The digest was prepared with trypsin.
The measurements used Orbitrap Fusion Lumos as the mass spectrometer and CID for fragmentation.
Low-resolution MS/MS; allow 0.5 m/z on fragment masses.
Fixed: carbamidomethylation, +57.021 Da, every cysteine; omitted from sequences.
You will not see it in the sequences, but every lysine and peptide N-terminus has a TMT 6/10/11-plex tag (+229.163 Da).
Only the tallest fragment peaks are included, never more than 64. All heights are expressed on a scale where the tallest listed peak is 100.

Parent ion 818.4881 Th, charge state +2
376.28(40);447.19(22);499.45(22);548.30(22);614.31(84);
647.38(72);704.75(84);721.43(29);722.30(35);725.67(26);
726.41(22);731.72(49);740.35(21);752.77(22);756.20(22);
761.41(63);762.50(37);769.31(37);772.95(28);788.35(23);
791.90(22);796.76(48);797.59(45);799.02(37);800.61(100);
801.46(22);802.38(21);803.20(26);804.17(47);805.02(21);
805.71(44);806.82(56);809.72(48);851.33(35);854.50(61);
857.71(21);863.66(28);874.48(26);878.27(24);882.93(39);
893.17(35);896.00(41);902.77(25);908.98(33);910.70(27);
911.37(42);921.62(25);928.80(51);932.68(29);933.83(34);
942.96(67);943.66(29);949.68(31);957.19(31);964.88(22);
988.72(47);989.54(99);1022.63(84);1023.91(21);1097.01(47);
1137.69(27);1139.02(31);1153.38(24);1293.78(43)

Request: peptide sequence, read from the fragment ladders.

The 2+ precursor ion, m/z 818.4881, has neutral mass 1634.962 Da.

y ions in order from the C-terminus, measured from water plus a proton (19.018):
y1 376.28: +357.26 = K(+229.16)
y3 548.30: +172.02 = a mass that would fit A + T, or D + G
y4 647.38: +99.08 = V
y? 1022.63: +375.25 = an unresolved gap
y? 1137.69: +115.06 = D
y? 1293.78: +156.09 = a mass that would fit R, or G + V
Beyond the last y ion, up to the whole peptide (MH+): 342.19 = L/I with the terminal +229.16

Starting from a proton (1.007), the b series reads from the N-terminus:
b? 499.45: +498.44 = a mass that would fit L/I + R, after taking off the terminal +229.16
b? 614.31: +114.86 = D
b? 761.41: +147.10 = F
b? 874.48: +113.07 = L/I
b? 989.54: +115.06 = D

From these steps alone: L[156.09 Da]DFLDV[172.02 Da]K. L is written for L/I.

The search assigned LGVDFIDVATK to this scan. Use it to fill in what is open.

156.09 = GV (calculated 156.090)
172.02 = AT (calculated 172.085)
Peptide mass: 1634.965 Da (calculated).

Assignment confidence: very strong, 99%
Ions assigned: 376.28: y1, 499.45: b3, 548.30: y3, 614.31: b4, 647.38: y4, 761.41: b5, 809.72: precursor-H2O(2+), 874.48: b6, 989.54: b7, 1022.63: y7, 1137.69: y8, 1293.78: y10